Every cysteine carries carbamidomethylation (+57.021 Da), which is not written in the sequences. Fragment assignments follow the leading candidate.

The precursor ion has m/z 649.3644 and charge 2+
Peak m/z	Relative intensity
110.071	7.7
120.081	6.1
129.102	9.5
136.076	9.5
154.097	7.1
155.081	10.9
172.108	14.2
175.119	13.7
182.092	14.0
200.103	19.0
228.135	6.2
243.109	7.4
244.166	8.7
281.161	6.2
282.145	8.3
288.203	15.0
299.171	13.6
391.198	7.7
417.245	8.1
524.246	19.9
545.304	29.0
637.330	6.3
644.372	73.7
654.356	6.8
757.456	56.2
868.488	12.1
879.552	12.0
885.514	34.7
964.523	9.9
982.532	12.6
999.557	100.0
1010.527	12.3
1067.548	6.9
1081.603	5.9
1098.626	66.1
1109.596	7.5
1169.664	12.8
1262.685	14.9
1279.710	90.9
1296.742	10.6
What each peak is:
175.119  y1 +R
288.203  y2 +L
417.245  y3 +E
545.304  y4 +Q
644.372  y5 +V
757.456  y6 +I
885.514  y7 +Q
999.557  y8 +N
1098.626  y9 +V
1169.664  y10 +A
200.103  b2 +QA
299.171  b3 +V
654.356  b6 +NQI
1010.527  b9 +VQE
868.488  y7-NH3
982.532  y8-NH3
1081.603  y9-NH3
182.092  b2-H2O
281.161  b3-H2O
282.145  b3-NH3
524.246  b5-NH3
637.330  b6-NH3
172.108  a2
228.135  int VQ
243.109  int NQ
Leading candidate: QAVNQIVQELR
Estimated probability: 99%
Next best: nothing close
Elemental formula: C55H96N18O18
Precursor mass error: -0.6 ppm
Bond coverage: 10 of 10
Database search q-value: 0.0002
Termini: one end was not made by the enzyme

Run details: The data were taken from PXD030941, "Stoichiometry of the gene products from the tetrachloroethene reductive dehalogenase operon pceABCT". Proteins were proteolysed with trypsin. The mass spectrometer used for acquisition was Orbitrap Exploris 480.